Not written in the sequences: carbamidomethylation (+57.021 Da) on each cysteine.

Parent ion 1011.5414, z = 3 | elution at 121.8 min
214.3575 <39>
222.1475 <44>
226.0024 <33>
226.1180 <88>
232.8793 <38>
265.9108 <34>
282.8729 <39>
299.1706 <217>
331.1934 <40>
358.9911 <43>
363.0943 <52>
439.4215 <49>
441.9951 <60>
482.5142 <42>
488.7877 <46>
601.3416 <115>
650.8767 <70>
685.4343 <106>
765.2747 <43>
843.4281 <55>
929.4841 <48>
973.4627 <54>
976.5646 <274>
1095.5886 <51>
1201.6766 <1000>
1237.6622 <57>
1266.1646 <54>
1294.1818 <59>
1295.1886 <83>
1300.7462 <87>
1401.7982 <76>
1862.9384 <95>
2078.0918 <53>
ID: VAQFGGPSVLTLCSDVTVPQPGHGQVLIR
Confidence in the match: very likely
Chemical formula: C134H218N38O40S
Precursor mass error: +3.6 ppm
Cleavages seen: 9 of 28
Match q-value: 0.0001
Protein match: Crystallin, zeta (quinone reductase) (CRYZ, A0A671VR93)
Location: 13-41
Precursor neutral mass: 3031.602 Da
Order taken from the database: V1-Q3, G5-V9, L10-L12, C13-V16, P19-Q20, P21-H23, G24-R29
Fragment assignments:
| m/z | ion |
|---|---|
| 685.4343 | y6 |
| 976.5646 | y9 |
| 488.7877 | y9++ |
| 1201.6766 | y11 |
| 601.3416 | y11++ |
| 1300.7462 | y12 |
| 650.8767 | y12++ |
| 1401.7982 | y13 |
| 1862.9384 | y17 |
| 1095.5886 | y20++ |
| 1294.1818 | y25++ |
| 299.1706 | b3 |
| 843.4281 | b9 |
| 226.1180 | int PQ |
| 363.0943 | int CSD |

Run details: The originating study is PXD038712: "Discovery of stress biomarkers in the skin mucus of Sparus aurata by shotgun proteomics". The analysed material came from Sparus aurata. Conditions of this sample: material: skin mucus; treatment: hypoxia. The proteins were cleaved with trypsin. Mass spectrometer used: Q Exactive.